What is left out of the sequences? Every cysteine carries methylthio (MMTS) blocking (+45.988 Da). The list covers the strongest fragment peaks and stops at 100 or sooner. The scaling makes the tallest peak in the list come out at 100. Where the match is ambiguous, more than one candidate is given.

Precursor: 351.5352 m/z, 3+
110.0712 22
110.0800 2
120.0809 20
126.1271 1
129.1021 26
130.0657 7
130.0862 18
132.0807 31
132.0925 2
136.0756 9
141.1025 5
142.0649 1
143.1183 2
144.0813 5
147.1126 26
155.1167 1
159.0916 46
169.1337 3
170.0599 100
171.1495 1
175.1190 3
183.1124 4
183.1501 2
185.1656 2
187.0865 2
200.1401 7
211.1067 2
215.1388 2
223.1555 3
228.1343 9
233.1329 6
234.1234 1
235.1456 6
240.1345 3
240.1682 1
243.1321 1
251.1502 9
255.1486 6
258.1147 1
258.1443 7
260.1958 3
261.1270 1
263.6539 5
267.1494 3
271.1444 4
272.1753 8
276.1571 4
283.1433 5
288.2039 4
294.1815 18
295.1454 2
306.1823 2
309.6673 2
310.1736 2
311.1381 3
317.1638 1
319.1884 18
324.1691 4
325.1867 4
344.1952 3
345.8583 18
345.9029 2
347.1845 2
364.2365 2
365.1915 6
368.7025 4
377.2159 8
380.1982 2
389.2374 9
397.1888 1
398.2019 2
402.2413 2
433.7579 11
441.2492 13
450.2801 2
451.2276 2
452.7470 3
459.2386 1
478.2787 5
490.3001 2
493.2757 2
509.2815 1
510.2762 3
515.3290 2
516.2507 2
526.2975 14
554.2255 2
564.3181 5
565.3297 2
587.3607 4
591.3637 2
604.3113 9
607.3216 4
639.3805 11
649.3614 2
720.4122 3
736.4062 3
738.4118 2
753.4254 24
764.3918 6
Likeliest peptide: WINLHLEK [99%]
PTMs: none
Explained intensity: 41%
Protein match: Calmin (Clmn, A0A8I5ZQ75)
Position in protein: 41-48
Measured neutral mass: 1051.584 Da
Residues the ladder does not order: none
Fragment ions:
- 110.0712: imm H
- 129.1021: y1-H2O
- 130.0657: y2-NH3^2+
- 130.0862: y1-NH3
- 147.1126: y1
- 159.0916: imm W
- 258.1443: y2-H2O
- 263.6539: y4^2+
- 272.1753: a2
- 276.1571: y2
- 324.1691: b5-NH3^2+
- 345.8583: prec-NH3^3+
- 364.2365: int. LHL
- 365.1915: int. NLH
- 368.7025: y6-NH3^2+
- 377.2159: y6^2+
- 389.2374: y3
- 397.1888: b3-NH3
- 433.7579: y7^2+
- 478.2787: int. INLH
- 493.2757: int. LHLE
- 509.2815: b4-H2O
- 526.2975: y4
- 639.3805: y5
- 753.4254: y6

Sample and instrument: organism=Rattus norvegicus. Sample conditions: strain: BXH6 recombinant inbred; material: liver; genotype: wild type. Digestion: trypsin. Instrument: Orbitrap Exploris 480; fragmentation: HCD.